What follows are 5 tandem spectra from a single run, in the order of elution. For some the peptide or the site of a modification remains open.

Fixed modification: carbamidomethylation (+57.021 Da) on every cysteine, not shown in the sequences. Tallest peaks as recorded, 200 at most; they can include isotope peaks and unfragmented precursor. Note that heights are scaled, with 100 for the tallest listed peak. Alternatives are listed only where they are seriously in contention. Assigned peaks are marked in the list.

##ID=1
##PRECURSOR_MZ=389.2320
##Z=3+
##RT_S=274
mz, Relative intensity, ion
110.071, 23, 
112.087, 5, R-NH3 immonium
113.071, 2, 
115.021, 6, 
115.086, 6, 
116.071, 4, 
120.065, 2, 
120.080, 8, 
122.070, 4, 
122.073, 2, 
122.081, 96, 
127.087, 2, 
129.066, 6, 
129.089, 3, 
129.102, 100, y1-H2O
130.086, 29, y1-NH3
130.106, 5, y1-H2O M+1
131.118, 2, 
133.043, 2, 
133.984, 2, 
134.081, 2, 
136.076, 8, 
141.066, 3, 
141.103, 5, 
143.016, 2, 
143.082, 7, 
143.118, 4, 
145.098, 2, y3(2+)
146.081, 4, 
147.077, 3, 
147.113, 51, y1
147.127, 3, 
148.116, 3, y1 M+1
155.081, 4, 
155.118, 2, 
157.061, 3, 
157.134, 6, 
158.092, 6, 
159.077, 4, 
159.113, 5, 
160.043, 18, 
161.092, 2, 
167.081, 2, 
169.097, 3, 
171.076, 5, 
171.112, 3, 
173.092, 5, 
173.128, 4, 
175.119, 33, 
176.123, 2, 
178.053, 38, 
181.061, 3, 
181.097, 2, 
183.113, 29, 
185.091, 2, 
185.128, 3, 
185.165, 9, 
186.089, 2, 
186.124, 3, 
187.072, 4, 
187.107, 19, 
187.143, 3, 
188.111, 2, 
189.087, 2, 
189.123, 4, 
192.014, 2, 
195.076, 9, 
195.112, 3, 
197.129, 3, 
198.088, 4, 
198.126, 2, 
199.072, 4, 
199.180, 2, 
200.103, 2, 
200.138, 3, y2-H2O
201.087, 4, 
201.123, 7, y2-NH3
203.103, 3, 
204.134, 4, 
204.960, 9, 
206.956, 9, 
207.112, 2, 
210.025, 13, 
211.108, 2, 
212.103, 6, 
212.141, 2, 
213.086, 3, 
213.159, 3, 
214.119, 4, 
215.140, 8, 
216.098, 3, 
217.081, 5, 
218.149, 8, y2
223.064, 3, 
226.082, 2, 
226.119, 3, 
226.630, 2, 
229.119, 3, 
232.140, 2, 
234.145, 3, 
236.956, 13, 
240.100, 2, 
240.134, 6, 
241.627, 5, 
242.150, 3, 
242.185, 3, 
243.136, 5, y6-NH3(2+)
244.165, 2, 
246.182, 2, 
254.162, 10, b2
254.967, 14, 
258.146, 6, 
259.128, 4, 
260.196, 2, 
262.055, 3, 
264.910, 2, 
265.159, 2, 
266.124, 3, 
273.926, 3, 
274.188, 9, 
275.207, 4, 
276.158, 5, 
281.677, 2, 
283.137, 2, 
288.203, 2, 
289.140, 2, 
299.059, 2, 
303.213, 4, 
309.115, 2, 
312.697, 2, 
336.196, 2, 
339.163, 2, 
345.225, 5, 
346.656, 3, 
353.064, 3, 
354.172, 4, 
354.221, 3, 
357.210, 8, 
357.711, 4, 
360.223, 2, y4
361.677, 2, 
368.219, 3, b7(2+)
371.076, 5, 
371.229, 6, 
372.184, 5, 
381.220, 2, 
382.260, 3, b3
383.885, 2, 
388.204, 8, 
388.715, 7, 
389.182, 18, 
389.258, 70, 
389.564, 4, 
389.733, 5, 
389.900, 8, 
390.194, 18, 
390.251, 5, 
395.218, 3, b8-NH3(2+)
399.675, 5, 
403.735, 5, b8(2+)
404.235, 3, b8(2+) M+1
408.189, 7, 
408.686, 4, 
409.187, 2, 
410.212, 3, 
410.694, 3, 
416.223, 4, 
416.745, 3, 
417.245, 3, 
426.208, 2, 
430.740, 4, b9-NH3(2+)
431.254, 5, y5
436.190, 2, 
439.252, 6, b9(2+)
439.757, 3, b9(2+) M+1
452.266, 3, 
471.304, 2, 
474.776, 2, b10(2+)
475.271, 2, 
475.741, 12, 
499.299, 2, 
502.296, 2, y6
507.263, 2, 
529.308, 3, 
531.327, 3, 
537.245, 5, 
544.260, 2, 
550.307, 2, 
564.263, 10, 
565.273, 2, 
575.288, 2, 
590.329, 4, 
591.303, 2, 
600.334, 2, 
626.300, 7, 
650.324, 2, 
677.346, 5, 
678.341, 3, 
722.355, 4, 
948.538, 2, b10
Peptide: RPKPGQAAAAAK - likely
Observed mass: 1164.674 Da

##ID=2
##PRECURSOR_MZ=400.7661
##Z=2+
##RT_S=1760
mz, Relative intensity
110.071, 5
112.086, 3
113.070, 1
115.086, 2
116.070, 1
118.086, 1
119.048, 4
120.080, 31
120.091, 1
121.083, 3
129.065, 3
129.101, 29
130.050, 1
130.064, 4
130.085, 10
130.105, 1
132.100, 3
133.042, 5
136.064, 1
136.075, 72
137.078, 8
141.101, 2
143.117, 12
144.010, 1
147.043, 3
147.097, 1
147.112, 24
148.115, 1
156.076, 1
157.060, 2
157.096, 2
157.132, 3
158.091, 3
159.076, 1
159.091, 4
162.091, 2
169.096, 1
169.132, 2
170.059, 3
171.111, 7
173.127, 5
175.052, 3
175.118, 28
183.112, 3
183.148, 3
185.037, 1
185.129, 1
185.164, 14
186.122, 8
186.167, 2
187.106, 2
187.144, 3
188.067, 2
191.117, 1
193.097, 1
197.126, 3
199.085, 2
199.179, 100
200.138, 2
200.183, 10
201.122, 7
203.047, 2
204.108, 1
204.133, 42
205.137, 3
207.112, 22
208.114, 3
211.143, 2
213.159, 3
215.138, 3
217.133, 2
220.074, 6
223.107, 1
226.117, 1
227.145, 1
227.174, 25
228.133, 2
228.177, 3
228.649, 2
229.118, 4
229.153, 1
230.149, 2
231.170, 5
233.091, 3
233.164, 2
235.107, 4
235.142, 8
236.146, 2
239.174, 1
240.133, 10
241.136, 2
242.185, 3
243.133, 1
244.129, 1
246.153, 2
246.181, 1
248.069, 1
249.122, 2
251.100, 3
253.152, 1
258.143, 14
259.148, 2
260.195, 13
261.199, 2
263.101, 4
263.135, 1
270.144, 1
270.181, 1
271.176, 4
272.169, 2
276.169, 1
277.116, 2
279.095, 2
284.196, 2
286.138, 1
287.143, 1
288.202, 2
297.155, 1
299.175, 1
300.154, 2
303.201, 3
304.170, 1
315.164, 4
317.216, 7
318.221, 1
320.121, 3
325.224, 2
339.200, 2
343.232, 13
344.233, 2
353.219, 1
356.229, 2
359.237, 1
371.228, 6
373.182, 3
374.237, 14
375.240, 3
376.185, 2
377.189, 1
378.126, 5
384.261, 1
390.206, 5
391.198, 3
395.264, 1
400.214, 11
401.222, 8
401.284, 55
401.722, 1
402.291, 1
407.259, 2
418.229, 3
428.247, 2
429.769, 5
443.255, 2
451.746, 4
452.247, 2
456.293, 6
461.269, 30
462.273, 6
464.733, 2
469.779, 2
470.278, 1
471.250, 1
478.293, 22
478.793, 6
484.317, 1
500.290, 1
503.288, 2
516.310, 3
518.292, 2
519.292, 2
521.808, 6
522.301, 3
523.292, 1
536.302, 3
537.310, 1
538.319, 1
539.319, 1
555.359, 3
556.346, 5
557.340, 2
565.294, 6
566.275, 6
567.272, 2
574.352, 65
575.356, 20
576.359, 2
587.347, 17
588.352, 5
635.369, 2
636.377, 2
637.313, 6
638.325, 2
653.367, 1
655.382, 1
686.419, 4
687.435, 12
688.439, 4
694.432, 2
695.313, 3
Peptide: unidentified
Observed mass: 799.518 Da

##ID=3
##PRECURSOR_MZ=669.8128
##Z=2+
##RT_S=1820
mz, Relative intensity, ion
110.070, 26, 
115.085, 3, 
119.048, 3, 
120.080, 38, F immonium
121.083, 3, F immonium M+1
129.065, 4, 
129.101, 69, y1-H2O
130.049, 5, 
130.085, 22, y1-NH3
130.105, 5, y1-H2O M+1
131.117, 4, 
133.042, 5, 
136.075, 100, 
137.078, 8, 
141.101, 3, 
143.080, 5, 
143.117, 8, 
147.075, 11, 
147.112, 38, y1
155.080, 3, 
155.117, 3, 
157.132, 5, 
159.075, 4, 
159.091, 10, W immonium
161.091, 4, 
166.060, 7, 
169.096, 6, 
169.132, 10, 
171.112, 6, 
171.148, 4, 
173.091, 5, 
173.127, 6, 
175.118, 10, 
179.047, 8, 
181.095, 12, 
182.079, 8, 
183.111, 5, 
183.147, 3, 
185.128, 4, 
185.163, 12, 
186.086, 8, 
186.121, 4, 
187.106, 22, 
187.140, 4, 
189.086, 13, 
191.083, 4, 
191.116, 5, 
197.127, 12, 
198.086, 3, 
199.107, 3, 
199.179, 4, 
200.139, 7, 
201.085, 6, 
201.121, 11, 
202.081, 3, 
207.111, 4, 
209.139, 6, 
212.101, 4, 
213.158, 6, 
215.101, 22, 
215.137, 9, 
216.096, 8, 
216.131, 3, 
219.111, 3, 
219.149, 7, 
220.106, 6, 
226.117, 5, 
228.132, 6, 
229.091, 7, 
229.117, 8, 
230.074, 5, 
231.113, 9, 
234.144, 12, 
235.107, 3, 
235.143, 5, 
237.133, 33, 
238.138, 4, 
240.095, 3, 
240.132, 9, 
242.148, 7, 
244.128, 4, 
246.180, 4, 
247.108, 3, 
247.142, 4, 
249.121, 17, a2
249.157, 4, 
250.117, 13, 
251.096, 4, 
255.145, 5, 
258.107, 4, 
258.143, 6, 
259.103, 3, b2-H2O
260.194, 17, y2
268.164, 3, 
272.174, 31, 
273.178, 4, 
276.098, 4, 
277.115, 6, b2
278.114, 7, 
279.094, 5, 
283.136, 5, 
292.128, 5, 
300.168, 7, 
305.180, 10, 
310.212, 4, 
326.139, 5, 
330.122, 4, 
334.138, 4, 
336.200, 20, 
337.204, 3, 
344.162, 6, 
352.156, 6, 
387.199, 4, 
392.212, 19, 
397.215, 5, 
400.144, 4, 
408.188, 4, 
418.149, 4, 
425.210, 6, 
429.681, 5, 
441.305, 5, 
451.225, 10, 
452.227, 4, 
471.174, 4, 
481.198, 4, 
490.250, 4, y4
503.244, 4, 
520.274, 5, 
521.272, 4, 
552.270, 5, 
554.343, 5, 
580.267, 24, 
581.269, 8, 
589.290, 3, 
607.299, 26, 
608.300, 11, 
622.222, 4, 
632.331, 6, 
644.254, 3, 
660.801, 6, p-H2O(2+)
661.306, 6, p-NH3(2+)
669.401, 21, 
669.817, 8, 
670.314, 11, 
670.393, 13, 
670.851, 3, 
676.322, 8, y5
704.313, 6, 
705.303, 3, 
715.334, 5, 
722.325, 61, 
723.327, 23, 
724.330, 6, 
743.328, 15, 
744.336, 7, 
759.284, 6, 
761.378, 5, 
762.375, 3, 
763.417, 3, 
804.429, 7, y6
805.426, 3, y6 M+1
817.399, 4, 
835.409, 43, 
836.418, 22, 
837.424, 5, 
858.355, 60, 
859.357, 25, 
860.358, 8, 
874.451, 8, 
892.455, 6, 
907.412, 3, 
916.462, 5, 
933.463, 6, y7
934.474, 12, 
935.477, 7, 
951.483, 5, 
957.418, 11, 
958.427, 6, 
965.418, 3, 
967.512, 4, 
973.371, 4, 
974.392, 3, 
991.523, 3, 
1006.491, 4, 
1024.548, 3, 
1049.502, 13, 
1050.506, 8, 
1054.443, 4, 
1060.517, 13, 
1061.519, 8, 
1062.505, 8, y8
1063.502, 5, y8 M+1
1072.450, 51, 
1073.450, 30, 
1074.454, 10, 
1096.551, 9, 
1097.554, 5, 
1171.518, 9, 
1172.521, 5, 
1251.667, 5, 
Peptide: EFEEKWDDLK - likely
Observed mass: 1337.611 Da
Probable second peptide in the scan: VHVDEYDVDVIDSQSASK (3+, m/z 669.32): y2 at 234.144; b2 at 237.133; y3 at 305.180; b3 at 336.200; y4 at 392.212; b4 at 451.225; b5 at 580.267; y6 at 607.299; y7 at 722.325; b6 at 743.328; y8 at 835.409; b7 at 858.355; y9 at 934.474; b8 at 957.418; y10 at 1049.502; b9 at 1072.450; b10 at 1171.518

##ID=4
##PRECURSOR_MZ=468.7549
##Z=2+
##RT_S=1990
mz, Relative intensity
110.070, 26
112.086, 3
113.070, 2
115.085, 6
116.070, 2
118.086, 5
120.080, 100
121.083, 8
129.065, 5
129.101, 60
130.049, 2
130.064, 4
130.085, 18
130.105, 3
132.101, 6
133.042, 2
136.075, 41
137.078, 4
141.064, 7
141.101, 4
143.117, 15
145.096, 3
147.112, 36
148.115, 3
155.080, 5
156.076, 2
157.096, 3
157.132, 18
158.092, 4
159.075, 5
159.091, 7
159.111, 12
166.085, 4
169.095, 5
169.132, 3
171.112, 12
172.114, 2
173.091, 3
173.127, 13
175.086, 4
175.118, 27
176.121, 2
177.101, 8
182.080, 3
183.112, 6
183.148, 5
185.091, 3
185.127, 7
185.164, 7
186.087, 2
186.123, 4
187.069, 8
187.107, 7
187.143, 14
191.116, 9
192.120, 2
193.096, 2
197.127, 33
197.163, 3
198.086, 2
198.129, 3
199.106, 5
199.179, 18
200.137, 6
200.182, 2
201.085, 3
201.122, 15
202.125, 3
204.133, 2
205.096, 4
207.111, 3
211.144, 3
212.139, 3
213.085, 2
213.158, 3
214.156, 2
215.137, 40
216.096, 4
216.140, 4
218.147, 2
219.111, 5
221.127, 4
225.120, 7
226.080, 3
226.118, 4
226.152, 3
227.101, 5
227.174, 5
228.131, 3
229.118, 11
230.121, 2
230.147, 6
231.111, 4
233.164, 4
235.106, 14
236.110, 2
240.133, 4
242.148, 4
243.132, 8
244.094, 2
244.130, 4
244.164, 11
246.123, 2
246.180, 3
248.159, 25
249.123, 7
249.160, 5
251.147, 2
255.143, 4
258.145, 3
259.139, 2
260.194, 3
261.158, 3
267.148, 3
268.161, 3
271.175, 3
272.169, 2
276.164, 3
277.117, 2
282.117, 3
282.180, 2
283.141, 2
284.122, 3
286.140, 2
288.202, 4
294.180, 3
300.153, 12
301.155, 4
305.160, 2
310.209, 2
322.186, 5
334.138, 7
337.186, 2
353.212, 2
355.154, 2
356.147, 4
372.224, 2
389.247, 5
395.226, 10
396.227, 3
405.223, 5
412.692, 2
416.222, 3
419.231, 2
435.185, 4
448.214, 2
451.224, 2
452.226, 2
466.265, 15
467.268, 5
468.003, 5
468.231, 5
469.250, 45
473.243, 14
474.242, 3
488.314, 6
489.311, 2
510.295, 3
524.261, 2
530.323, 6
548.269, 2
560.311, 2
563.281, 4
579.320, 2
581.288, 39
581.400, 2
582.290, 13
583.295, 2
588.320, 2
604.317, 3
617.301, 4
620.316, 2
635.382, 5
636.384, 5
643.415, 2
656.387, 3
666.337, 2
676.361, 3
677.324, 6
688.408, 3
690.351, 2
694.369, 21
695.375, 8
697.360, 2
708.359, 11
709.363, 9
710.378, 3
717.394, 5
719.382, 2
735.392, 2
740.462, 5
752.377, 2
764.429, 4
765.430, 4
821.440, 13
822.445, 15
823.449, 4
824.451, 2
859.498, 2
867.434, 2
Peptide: no reliable match
Observed mass: 935.495 Da

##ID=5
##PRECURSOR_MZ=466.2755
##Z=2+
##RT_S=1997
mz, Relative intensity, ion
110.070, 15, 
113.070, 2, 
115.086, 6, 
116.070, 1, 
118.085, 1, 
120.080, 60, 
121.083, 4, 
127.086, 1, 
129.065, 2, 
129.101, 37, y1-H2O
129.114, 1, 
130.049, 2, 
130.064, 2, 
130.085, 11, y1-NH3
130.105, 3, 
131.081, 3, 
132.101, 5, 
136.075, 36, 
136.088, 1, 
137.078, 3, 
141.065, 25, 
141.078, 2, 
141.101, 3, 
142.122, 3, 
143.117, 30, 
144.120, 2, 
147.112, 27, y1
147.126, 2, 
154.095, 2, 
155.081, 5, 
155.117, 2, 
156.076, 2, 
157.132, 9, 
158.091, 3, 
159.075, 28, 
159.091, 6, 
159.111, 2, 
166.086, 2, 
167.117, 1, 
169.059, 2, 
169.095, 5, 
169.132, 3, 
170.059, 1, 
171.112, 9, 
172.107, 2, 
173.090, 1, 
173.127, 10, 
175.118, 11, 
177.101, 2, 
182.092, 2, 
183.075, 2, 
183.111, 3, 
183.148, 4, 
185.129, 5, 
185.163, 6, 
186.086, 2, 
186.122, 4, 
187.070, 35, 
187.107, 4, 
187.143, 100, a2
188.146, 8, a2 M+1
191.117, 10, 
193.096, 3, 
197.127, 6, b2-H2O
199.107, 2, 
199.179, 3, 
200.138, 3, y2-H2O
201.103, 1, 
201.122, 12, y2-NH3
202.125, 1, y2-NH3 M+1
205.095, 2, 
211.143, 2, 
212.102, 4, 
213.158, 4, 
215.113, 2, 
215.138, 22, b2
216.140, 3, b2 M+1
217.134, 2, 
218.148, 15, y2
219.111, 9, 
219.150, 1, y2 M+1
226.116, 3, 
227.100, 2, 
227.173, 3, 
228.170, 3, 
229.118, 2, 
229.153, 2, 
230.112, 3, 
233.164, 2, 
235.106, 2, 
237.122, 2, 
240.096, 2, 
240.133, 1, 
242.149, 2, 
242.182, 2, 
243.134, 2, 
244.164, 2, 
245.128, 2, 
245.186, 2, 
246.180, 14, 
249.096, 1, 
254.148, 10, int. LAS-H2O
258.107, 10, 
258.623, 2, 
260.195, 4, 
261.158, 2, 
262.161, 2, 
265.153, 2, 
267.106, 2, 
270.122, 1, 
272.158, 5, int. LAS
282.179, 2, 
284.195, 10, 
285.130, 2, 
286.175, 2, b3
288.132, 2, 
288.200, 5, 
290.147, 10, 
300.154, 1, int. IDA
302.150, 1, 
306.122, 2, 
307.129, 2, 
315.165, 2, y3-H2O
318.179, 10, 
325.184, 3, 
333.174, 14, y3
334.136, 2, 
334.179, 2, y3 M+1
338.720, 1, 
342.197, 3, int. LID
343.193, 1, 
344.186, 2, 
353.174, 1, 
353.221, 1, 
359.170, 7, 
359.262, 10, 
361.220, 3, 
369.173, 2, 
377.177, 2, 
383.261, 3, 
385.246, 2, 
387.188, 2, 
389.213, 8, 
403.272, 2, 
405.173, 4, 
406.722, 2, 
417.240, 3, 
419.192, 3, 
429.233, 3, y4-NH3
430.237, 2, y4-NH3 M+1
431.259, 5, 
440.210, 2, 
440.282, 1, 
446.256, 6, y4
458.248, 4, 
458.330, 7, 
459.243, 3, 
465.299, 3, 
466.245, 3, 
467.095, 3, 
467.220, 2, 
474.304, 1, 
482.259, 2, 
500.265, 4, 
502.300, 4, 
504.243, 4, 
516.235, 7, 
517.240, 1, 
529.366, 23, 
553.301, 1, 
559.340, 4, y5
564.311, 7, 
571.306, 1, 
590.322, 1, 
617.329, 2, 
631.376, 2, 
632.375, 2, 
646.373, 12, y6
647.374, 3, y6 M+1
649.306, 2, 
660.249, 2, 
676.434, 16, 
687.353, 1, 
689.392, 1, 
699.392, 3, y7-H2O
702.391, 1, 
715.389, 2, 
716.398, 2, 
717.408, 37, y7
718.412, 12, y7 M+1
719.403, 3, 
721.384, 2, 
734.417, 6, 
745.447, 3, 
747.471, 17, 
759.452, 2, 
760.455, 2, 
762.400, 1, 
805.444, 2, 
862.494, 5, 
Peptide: TLASLIDAK - confident
Mods: none
Monoisotopic mass: 930.5386 Da
Error: -2.3 ppm
Cleavages seen: 7 of 8
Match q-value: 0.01
Observed mass: 930.536 Da
Order not fixed by the main ion series: T1-L2
Probable second peptide in the scan: ADAFAVIVK (2+, m/z 467.27): b2 at 187.070; y2 at 246.180; b3 at 258.107; y3 at 359.262; b4 at 405.173; y4 at 458.330; y5 at 529.366; y6 at 676.434; y7 at 747.471; y8 at 862.494

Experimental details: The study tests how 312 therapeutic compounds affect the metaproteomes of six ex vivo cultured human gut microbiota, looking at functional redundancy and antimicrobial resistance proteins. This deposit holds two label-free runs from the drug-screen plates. Ex vivo fecal microbiota cultured with drugs; proteins trypsin-digested; label-free nanoLC-MS/MS on C18 tip column, 1 h gradient, Orbitrap Exploris 480, DDA top-15 HCD. Sample conditions: organism: human gut metagenome; material: feces (ex vivo cultured gut microbiota). For digestion, trypsin was used. The spectra come from Orbitrap Exploris 480, and fragmentation was by HCD.